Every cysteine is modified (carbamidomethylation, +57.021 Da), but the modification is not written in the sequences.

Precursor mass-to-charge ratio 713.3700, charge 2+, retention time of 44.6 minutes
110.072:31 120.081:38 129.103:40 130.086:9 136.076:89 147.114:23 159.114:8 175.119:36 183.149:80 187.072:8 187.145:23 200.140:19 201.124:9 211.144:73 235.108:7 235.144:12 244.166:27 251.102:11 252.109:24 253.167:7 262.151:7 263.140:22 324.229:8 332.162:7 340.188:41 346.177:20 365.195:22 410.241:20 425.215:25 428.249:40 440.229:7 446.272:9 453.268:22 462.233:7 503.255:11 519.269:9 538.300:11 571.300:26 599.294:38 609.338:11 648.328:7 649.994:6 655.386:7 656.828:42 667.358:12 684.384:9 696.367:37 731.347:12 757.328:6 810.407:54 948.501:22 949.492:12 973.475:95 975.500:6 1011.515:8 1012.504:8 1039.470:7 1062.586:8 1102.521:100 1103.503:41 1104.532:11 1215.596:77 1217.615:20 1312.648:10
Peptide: LPLEYNSALYSR
Certainty: 99%
Formula: C65H100N16O20
Error: -3.2 ppm
Protein match: Complement component C6 (C6, P13671)
Observed mass: 1424.725 Da
Residues whose order the peaks leave open: none
Fragment annotation: 175.119 y1, 262.151 y2, 425.215 y3, 538.300 y4, 609.338 y5, 696.367 y6, 810.407 y7, 973.475 y8, 1102.521 y9, 1215.596 y10, 1312.648 y11, 656.828 y11++, 211.144 b2, 324.229 b3, 453.268 b4, 599.294 y10-H2O++, 183.149 a2, 251.102 int(YS), 340.188 int(PLE), 136.076 Imm-Y

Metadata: The sample under study is from Homo sapiens. Fragmentation type: HCD.